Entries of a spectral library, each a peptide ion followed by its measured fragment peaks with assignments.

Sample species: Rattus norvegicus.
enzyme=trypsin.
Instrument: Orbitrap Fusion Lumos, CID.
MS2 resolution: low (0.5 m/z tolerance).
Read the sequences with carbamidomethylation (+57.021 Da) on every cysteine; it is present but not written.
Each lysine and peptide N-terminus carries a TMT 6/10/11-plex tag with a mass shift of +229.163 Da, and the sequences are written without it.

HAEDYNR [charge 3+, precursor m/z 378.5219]
170.2 <6>
173.1 <4>
175.1 <5> y1
184.1 <6>
201.1 <7>
205.7 <4>
219.7 <9> b2²⁺
223.2 <3>
228.7 <4>
230.2 <4>
249.9 <4>
251.1 <11>
252.2 <7>
270.2 <17>
284.2 <37> y4²⁺ or b3²⁺
289.2 <9> y2
305.8 <3>
309.3 <5>
319.0 <5>
320.5 <5>
321.3 <5>
330.9 <4>
335.6 <5>
336.5 <6>
339.2 <4> a1
340.0 <6>
341.8 <35> b4²⁺
343.0 <11>
345.4 <4>
350.9 <5>
352.0 <8>
356.8 <18>
357.6 <37>
358.6 <10>
359.2 <7>
360.9 <11>
362.1 <10>
363.0 <20>
364.0 <5>
365.0 <7>
366.3 <13>
367.2 <59> b1
368.3 <12> b1 isotope
369.5 <18>
372.6 <100> parent-H2O³⁺
390.2 <7>
398.2 <9>
438.2 <16> b2
443.9 <4>
452.2 <21> y3
453.2 <4> y3 isotope
457.9 <11>
479.6 <3>
480.4 <5>
488.4 <6>
489.4 <7>
504.2 <13>
505.3 <14>
560.7 <4>
567.2 <49> y4
568.1 <12> y4 isotope
618.3 <3>
678.3 <4>
696.3 <10> y5
Certainty: strong, 95%

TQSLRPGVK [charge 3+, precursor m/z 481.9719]
230.2 <11>
315.3 <11> y4²⁺
317.6 <2>
331.3 <3> b1
340.6 <4>
376.2 <20> y1
377.2 <4> y1 isotope
384.9 <6>
393.3 <2> y5²⁺
394.2 <10>
407.6 <4>
408.3 <60> b5²⁺
440.9 <5>
449.6 <4>
450.4 <4>
454.9 <4>
458.3 <3>
459.4 <6> b2
460.7 <8>
462.4 <3>
464.0 <9>
466.2 <8>
467.4 <19>
472.0 <7>
473.0 <10>
475.9 <34> parent-H2O³⁺
520.9 <9>
528.2 <3> b3-H2O
532.3 <7> y3
533.5 <3> y3 isotope
534.9 <9> b8²⁺
543.8 <22>
546.3 <11> b3
557.6 <8> y8²⁺
565.2 <3>
576.1 <10>
583.2 <4>
589.6 <3>
590.8 <8>
599.4 <3>
600.4 <3>
604.2 <3>
608.0 <16>
626.2 <2>
628.5 <3>
629.4 <56> y4
630.4 <10> y4 isotope
634.6 <7>
635.5 <8>
636.5 <3>
641.3 <3>
643.7 <100>
644.6 <87>
645.6 <16>
657.6 <3>
659.3 <12> b4
660.4 <3> b4 isotope
676.4 <5>
788.5 <3>
798.5 <10>
804.4 <3>
805.5 <2>
806.4 <5>
807.5 <2>
Certainty: very strong, 99%

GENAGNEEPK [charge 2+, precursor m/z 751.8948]
376.3 <12> y1
388.2 <6> a2
416.3 <8> b2
472.4 <6>
473.3 <85> y2
530.2 <16> b3
554.2 <6>
557.2 <5>
573.3 <10> a4
584.4 <16> y3-H2O or b4-NH3
601.2 <16> b4
602.4 <14> y3
606.2 <6>
626.8 <5>
629.7 <13>
633.5 <6>
658.4 <13> b5
672.8 <12>
674.0 <13>
679.1 <6>
687.3 <27>
688.5 <12>
694.5 <5>
699.4 <10>
702.9 <9>
711.4 <7>
712.1 <6>
715.0 <7>
716.0 <10>
718.9 <8>
719.8 <26>
720.5 <14>
724.9 <12>
729.9 <14>
731.2 <7>
733.8 <43>
742.7 <67>
743.3 <76> parent-H2O²⁺
744.3 <10>
772.4 <14> b6
861.6 <5>
901.4 <35> b7
902.5 <16> y6
932.6 <7>
973.5 <14> y7
1002.4 <12> a8
1013.4 <12> b8-NH3
1030.4 <100> b8
1031.4 <6> b8 isotope
1032.5 <7>
1043.5 <7>
1044.3 <10>
1055.5 <6>
1070.5 <6> y8-NH3
1087.5 <11> y8
1216.5 <6> y9
1273.6 <10>
1327.6 <7>
1328.5 <9>
1344.6 <10>
1345.7 <14>
1346.6 <27>
1347.7 <7>
1348.7 <16>
Certainty: very strong, 99%

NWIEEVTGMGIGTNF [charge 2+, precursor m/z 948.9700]
420.1 <8>
590.3 <8> y6-H2O
608.3 <37> y6
643.5 <12> b3
673.8 <12>
686.9 <8>
720.1 <15>
730.5 <22>
739.4 <9> y7
755.6 <12>
772.4 <8> b4
783.4 <9>
796.3 <28> y8
797.3 <29>
798.6 <9>
800.6 <8>
805.7 <11>
806.4 <9>
809.5 <8>
817.7 <12>
831.8 <26>
832.7 <100>
841.1 <9>
842.1 <9>
848.2 <10>
856.2 <10>
857.4 <22>
858.6 <9>
868.5 <9>
876.3 <8>
877.2 <53>
883.3 <12>
893.6 <9>
897.5 <28> y9
898.6 <13> y9 isotope
901.4 <11> b5
909.2 <13>
913.1 <12>
917.0 <10>
919.1 <9>
926.3 <11>
927.5 <11>
930.8 <16>
931.6 <18>
933.2 <8>
936.9 <8>
940.0 <24> parent-H2O²⁺
984.6 <8>
991.5 <9>
992.5 <9>
993.5 <10>
1000.6 <38> b6
1024.2 <25>
1065.3 <7>
1101.6 <39> b7
1104.4 <10>
1158.7 <12> b8
1162.6 <7>
1163.6 <9>
1193.7 <8>
1254.7 <10> y12
1289.7 <87> b9
1346.7 <11> b10
1459.8 <39> b11
Certainty: very strong, 99%